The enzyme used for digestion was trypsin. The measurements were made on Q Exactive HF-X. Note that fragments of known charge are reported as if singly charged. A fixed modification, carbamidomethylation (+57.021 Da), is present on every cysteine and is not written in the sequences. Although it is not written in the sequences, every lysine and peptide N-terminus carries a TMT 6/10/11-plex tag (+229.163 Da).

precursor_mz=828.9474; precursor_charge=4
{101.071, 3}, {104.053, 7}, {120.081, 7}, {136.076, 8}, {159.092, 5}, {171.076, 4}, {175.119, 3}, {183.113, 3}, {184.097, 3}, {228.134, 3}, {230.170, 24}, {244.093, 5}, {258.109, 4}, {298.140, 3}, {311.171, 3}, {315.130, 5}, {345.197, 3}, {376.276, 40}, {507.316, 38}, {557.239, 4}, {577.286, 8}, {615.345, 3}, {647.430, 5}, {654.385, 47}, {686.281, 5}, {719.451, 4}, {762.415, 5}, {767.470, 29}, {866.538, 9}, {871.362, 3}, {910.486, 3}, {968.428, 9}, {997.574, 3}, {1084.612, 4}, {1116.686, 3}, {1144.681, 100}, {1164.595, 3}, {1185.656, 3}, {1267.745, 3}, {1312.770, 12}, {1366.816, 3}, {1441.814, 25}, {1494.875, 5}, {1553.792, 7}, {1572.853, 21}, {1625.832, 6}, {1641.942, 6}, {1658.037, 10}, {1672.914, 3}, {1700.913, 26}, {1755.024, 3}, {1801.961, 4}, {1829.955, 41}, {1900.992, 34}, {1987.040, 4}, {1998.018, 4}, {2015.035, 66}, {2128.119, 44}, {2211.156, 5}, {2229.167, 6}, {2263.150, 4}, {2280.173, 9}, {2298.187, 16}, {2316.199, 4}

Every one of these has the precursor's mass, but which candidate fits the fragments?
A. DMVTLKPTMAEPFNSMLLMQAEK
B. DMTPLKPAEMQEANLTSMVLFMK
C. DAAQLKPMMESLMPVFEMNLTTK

B
Ion matches (b and y): 2 for A, 21 for B and 2 for C.

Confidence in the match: 99%
Interpreted peaks: 376.276 [y1] | 507.316 [y2] | 654.385 [y3] | 767.470 [y4] | 866.538 [y5] | 997.574 [y6] | 1084.612 [y7] | 1185.656 [y8] | 345.197 [b1] | 577.286 [b3] | 1144.681 [b6] | 1312.770 [b8] | 1441.814 [b9] | 1572.853 [b10] | 1700.913 [b11] | 1829.955 [b12] | 1900.992 [b13] | 2015.035 [b14] | 2128.119 [b15] | 2229.167 [b16] | 2316.199 [b17] | 1998.018 [b14-NH3] | 2211.156 [b16-H2O] | 2298.187 [b17-H2O] | 1116.686 [a6] | 1672.914 [a11] | 1801.961 [a12] | 1987.040 [a14] | 228.134 [internal NL] | 258.109 [internal QE] | 298.140 [internal PAE] | 315.130 [internal EAN] | 557.239 [internal PAEMQ] | 686.281 [internal PAEMQE] | 101.071 [imm Q] | 104.053 [imm M] | 120.081 [imm F] | 230.170 [tag ion]